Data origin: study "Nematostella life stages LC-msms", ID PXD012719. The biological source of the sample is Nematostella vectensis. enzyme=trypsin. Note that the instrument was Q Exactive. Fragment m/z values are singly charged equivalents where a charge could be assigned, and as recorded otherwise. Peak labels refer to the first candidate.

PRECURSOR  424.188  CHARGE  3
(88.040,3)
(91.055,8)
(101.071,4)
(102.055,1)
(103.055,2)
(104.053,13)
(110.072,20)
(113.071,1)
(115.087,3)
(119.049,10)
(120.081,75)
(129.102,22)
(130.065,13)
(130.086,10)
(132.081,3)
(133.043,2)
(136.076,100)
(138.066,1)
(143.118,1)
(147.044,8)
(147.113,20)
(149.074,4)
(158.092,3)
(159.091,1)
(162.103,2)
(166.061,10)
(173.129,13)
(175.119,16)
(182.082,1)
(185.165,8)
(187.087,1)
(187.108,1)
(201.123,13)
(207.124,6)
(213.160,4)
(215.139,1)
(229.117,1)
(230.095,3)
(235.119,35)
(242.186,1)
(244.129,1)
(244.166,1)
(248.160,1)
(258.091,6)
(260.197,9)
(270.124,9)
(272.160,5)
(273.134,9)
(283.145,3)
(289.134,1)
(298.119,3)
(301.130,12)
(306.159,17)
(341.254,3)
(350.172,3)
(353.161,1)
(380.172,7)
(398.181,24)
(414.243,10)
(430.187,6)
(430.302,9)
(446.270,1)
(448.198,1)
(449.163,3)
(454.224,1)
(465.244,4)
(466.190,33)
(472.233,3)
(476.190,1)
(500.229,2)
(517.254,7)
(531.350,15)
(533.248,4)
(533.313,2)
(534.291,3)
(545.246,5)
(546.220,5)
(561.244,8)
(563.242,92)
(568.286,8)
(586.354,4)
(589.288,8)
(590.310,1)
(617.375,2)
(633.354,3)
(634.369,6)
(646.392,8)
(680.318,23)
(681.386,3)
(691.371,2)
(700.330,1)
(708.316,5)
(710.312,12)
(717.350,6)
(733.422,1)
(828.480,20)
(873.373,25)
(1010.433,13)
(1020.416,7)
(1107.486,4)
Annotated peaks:
ion	m/z
imm(M)	104.053
imm(H)	110.072
imm(F)	120.081
imm(C(cam))	133.043
imm(Y)	136.076
y1-NH3	158.092
y1	175.119
int. PH-CO	207.124
int. PC[+57.0215]-CO	230.095
int. PH	235.119
int. PC[+57.0215]	258.091
int. HY-CO	273.134
y2-NH3	289.134
int. HY	301.130
y2	306.159
b3-H2O	380.172
b3	398.181
int. HYF	448.198
y3-NH3	449.163
y3	466.190
a4	533.248
int. PHYF	545.246
y4-NH3	546.220
b4	561.244
y4	563.242
a5	680.318
b5	708.316
y5	710.312
y6	873.373
y7	1010.433
y8	1107.486
Assignment: YPHYFPC[+57.0215]MR
Confidence: 99%
Calculated mass: 1269.5423 Da
Matched intensity: 62%
Cleavages seen: 8 of 8
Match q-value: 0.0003
From protein: Peptidase M3A/M3B catalytic domain-containing protein (NEMVEDRAFT_v1g178888, A7RJZ8)
Position in protein: 207-215
Residues whose order the peaks leave open: none